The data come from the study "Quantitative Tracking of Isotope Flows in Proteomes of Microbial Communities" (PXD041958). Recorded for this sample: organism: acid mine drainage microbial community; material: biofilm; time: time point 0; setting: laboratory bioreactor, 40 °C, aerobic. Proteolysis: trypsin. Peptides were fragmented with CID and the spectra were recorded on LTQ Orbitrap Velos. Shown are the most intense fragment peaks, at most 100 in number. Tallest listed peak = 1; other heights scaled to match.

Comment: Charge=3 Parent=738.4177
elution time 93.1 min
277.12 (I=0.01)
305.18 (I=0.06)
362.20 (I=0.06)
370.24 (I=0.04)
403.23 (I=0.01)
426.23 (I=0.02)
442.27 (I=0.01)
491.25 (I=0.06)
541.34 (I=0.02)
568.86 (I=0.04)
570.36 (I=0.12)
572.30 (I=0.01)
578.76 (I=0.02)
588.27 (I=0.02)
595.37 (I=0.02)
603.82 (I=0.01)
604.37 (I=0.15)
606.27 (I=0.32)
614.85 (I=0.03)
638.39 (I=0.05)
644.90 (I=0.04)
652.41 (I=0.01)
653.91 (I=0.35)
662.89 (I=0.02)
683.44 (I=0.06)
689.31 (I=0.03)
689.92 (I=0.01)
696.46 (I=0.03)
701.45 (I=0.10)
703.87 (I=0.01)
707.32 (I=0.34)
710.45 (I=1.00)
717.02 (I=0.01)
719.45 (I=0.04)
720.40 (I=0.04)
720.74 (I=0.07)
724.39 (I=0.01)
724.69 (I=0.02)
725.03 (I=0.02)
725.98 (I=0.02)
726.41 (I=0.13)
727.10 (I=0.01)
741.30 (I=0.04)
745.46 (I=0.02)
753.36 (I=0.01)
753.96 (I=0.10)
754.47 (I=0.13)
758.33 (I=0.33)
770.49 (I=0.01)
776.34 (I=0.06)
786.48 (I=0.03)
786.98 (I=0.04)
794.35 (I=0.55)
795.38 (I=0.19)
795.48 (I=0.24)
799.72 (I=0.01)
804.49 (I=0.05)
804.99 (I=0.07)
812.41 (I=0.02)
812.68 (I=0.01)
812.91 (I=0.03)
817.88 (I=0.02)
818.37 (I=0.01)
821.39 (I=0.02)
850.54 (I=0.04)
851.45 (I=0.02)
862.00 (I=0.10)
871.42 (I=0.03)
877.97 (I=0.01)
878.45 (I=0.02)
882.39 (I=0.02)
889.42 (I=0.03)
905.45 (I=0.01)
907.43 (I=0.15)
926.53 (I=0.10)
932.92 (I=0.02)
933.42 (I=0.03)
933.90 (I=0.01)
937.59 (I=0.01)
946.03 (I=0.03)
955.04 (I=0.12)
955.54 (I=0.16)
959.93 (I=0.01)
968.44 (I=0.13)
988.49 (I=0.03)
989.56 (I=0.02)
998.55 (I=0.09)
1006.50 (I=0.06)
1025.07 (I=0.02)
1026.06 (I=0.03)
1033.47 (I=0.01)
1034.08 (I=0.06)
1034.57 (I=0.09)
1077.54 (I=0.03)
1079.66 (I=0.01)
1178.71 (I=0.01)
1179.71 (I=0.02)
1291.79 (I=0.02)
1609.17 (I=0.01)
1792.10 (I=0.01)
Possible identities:
#1 SIQLKPVGTVLAVLSTDEGSAK 99%
Matched intensity: 67%
Residues the ladder does not order: S1-L4, P6-V7, G8-L11
Fragment matches:
y3 305.18
y4 362.20
int(QLK) 370.24
b4 442.27
y5 491.25
b11++ 568.86
b5 570.36
y6-H2O 588.27
b12-H2O++ 595.37
b12++ 604.37
y6 606.27
b13-H2O++ 644.90
b13++ 653.91
y7-H2O 689.31
b14-H2O++ 701.45
y7 707.32
b14++ 710.45
y15++ 724.39
b15-NH3++ 745.46
b15++ 753.96
b15++ iso1 754.47
y8-H2O 776.34
y8 794.35
b16++ 804.49
b16++ iso1 804.99
b17++ 862.00
y18-NH3++ 877.97
y9-H2O 889.42
y9 907.43
b18++ 926.53
b19-H2O++ 946.03
b19++ 955.04
b19++ iso1 955.54
y10-H2O 988.49
b20-H2O++ 989.56
b20++ 998.55
y10 1006.50
b21-H2O++ 1025.07
b21++ 1034.08
y11 1077.54